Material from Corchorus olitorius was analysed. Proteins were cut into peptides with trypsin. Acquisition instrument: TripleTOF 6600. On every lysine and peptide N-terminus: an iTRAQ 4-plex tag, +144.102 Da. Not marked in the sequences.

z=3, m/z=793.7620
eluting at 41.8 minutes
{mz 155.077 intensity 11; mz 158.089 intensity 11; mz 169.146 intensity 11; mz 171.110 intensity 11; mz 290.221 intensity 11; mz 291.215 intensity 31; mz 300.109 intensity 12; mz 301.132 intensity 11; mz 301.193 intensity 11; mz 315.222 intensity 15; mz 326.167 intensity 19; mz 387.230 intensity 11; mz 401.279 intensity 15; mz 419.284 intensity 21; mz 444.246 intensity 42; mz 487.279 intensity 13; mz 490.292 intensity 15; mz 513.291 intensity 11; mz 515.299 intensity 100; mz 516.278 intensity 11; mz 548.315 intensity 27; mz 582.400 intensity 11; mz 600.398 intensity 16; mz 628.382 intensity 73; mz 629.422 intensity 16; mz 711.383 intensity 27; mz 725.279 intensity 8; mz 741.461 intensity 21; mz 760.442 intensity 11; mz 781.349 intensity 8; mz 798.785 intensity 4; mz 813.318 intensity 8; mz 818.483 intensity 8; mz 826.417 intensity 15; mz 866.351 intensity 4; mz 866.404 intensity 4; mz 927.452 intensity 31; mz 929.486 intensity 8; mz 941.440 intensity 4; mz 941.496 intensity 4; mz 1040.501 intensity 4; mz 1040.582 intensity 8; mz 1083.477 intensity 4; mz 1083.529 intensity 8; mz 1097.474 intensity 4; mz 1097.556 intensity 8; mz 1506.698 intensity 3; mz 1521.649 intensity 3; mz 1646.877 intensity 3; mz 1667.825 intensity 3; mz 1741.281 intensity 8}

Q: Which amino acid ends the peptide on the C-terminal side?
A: Lysine (K).

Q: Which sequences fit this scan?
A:
1. GIEALIPSDLEGLTDYEQK - 0.99

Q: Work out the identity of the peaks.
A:
  291.215 y1+
  419.284 y2+
  548.315 y3+
  711.383 y4+
  826.417 y5+
  927.452 y6+
  1097.556 y8+
  315.222 b2+
  444.246 b3+
  515.299 b4+
  628.382 b5+
  741.461 b6+
  1040.582 b9+
  171.110 int GL